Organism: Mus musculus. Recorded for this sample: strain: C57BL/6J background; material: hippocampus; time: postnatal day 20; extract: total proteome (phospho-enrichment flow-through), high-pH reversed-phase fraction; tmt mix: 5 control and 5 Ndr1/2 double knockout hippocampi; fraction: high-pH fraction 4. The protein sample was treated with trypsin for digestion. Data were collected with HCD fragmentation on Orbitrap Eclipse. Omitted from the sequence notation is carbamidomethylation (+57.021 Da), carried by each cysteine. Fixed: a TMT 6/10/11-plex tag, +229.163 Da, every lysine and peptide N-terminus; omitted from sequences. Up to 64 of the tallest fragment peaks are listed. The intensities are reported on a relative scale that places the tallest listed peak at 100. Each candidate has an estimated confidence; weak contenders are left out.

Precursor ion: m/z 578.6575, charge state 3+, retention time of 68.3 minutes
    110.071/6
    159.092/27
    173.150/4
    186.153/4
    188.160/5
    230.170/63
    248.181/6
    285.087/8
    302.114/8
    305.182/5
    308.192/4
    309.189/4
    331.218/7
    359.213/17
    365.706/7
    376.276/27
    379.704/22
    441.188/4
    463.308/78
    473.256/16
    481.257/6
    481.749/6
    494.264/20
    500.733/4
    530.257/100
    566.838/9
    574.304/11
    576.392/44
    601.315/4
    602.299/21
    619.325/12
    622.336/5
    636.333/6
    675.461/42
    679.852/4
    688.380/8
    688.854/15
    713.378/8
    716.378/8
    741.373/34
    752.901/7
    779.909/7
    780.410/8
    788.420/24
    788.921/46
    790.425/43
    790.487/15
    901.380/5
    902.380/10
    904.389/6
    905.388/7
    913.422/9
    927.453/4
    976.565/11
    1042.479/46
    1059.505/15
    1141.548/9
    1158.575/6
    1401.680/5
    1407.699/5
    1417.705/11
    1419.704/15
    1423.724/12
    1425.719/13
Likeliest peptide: ENERWDVISK
Probability: 99%
Mods: only the fixed ones
Chemical formula: C71[13C]8H126N18[15N]2O23
Calculated monoisotopic mass: 1732.9514 Da
Explained intensity: 63%
Bond coverage: 9 of 9
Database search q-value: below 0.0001
Protein's organism: Mus musculus
Peak labels:
    110.071/6 unassigned
    159.092/27 immonium W
    173.150/4 unassigned
    186.153/4 unassigned
    188.160/5 unassigned
    230.170/63 whole tag
    248.181/6 unassigned
    285.087/8 unassigned
    302.114/8 int(WD)
    305.182/5 unassigned
    308.192/4 unassigned
    309.189/4 unassigned
    331.218/7 a1
    359.213/17 b1
    365.706/7 unassigned
    376.276/27 y1
    379.704/22 b4(2+)
    441.188/4 unassigned
    463.308/78 y2
    473.256/16 b2
    481.257/6 unassigned
    481.749/6 unassigned
    494.264/20 unassigned
    500.733/4 unassigned
    530.257/100 b6(2+)
    566.838/9 y7(2+)
    574.304/11 a3
    576.392/44 y3
    601.315/4 unassigned
    602.299/21 b3
    619.325/12 unassigned
    622.336/5 unassigned
    636.333/6 b8(2+)
    675.461/42 y4
    679.852/4 b9(2+)
    688.380/8 y9(2+)
    688.854/15 unassigned
    713.378/8 unassigned
    716.378/8 unassigned
    741.373/34 b4-NH3
    752.901/7 unassigned
    779.909/7 unassigned
    780.410/8 unassigned
    788.420/24 unassigned
    788.921/46 unassigned
    790.425/43 unassigned
    790.487/15 y5
    901.380/5 unassigned
    902.380/10 unassigned
    904.389/6 unassigned
    905.388/7 unassigned
    913.422/9 unassigned
    927.453/4 b5-NH3
    976.565/11 y6
    1042.479/46 b6-NH3
    1059.505/15 b6
    1141.548/9 b7-NH3
    1158.575/6 b7
    1401.680/5 unassigned
    1407.699/5 unassigned
    1417.705/11 unassigned
    1419.704/15 unassigned
    1423.724/12 unassigned
    1425.719/13 unassigned